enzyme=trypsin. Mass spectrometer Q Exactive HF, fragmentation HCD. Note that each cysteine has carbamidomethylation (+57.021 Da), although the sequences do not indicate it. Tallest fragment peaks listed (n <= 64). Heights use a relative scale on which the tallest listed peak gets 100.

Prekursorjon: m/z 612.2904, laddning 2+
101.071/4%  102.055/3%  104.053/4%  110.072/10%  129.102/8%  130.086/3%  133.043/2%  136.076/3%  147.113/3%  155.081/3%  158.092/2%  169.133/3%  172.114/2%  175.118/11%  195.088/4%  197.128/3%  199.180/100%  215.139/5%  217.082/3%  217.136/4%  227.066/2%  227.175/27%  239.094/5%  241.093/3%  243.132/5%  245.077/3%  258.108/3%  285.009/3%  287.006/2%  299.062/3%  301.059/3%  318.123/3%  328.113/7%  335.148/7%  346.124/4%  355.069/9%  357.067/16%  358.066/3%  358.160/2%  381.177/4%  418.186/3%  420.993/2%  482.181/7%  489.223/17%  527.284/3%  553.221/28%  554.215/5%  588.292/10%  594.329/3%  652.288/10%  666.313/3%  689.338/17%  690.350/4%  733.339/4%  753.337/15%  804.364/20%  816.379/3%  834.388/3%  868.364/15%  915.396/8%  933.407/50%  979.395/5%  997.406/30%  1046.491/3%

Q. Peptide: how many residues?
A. Its length is 10 residues.

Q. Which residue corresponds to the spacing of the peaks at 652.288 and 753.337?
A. The difference is 101.049, which corresponds to threonine (T), residue mass 101.048.

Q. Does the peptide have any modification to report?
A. Yes (oxidation on M8).

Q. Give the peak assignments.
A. y(1) (175.12); y(2) (335.15); y(3) (482.18); y(4) (553.22); y(5) (652.29); y(6) (753.34); y(7) (868.36); y(8) (997.41); b(2) (227.18); y(1)-NH3 (158.09); y(2)-NH3 (318.12); y(3)-CH4SO (418.19); y(4)-CH4SO (489.22); y(5)-CH4SO (588.29); y(6)-CH4SO (689.34); y(7)-CH4SO (804.36); y(8)-CH4SO (933.41); y(8)-H2O (979.40); y(9)-CH4SO (1046.49); a(2) (199.18); internal IE-CO (215.14); internal DT (217.08); internal ED-H2O (227.07); internal IE (243.13); internal ED (245.08); internal EDT-H2O (328.11); internal EDT (346.12); internal IED (358.16); imm(E) (102.06); imm(M) (104.05); imm(C(cam)) (133.04)

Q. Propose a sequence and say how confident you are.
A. LIEDTVAM[Oxidation]CR (0.99)

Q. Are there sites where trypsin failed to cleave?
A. No missed sites.

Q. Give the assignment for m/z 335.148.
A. The annotation at m/z 335.148 is y(2), which stands for the last 2 residues (CR), charge 1+.